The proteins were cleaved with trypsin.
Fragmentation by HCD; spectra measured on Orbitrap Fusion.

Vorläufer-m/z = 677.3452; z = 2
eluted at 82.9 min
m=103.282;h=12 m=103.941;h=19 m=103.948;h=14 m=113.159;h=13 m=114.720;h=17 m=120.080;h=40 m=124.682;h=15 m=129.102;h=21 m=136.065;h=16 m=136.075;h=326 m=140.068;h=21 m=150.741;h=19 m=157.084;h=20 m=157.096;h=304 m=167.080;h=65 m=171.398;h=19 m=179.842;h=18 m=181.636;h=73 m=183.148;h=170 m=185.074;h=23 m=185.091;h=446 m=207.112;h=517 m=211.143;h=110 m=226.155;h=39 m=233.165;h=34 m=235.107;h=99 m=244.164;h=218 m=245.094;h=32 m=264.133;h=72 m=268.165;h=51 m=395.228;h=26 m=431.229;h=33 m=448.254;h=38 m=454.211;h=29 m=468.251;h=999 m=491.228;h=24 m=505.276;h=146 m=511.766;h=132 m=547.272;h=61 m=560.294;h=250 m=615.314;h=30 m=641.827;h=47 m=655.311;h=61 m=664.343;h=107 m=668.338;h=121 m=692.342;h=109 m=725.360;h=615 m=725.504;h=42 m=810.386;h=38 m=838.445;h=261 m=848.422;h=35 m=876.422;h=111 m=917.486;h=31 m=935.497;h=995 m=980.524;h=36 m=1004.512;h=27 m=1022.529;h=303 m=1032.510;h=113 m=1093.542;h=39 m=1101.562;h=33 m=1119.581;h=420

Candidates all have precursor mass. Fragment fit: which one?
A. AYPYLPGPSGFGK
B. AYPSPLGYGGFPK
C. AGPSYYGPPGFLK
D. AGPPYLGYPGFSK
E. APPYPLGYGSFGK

Selected: B, AYPSPLGYGGFPK.

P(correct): 0.99
Assignments:
244.164 → y2
448.254 → y4
505.276 → y5
668.338 → y6
725.360 → y7
838.445 → y8
935.497 → y9
468.251 → y9²⁺
1022.529 → y10
511.766 → y10²⁺
1119.581 → y11
560.294 → y11²⁺
641.827 → y12²⁺
235.107 → b2
129.102 → y1-H2O
226.155 → y2-H2O
431.229 → y4-NH3
1004.512 → y10-H2O
1101.562 → y11-H2O
207.112 → a2
157.096 → int(PS-CO)
167.080 → int(PS-H2O)
183.148 → int(PL-CO)
185.091 → int(PS)
211.143 → int(PL)
268.165 → int(PLG)
395.228 → int(PSPL)
615.314 → int(PSPLGY)
120.080 → imm. F
136.075 → imm. Y